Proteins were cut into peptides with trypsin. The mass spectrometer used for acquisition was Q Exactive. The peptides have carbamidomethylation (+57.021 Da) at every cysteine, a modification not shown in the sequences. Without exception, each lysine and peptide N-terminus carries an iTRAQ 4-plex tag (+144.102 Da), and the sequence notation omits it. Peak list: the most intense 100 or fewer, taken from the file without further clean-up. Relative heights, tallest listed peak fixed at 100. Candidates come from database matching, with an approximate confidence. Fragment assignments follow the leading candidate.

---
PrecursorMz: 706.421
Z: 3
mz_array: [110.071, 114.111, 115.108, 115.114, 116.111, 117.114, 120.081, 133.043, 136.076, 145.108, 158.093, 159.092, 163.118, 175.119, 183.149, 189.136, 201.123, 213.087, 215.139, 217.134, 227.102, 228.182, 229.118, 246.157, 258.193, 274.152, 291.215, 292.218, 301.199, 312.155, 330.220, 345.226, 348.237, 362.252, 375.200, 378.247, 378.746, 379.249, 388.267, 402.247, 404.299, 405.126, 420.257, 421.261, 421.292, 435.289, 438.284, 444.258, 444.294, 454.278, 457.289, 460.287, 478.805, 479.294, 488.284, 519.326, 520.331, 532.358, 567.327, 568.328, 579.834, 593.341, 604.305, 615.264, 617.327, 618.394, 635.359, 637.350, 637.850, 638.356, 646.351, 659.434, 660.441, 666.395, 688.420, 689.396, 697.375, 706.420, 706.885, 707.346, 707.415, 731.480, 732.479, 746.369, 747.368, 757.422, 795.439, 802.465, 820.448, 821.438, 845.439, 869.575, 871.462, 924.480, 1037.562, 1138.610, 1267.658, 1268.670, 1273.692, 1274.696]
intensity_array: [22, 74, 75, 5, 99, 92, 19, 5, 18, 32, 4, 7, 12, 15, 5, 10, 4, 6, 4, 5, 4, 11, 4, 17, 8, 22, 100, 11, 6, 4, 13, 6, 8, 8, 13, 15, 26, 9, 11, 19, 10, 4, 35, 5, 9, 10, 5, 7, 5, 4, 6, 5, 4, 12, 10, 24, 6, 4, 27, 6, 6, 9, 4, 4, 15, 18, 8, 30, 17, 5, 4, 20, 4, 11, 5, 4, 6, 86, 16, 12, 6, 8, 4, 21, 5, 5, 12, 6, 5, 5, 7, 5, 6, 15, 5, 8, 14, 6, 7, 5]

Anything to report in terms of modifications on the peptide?
No, there is none to report.

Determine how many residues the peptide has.
15 residues.

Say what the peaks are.
y1 +K: 291.215
y2 +E: 420.257
y3 +V: 519.326
y4 +V: 618.394
y5 +L: 731.480
b3 +KLE: 659.434
b3^2+: 330.220
b4^2+ +P: 378.746
b5 +I: 869.575
b5^2+: 435.289
b6^2+ +S: 478.805
b8^2+ +SD: 579.834
b9 +D: 1273.692
b9^2+: 637.350
y2-18: 402.247
precursor^3+: 706.420
internal SSDD: 405.126
internal PISSDD: 615.264
tag ion: 145.108
reporter: 114.111
reporter: 115.108
reporter: 115.114
reporter: 116.111
reporter: 117.114
y1 isotope: 292.218
b4^2+ isotope: 379.249
y2 isotope: 421.261
y3 isotope: 520.331
b9^2+ isotope: 637.850
b9^2+ 2nd isotope: 638.356
b3 isotope: 660.441
y5 isotope: 732.479
b9 isotope: 1274.696

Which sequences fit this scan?
KLEPISSDDLLVVEK
Confidence: 99%

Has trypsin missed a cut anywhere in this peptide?
Count: 1. Location: after K1.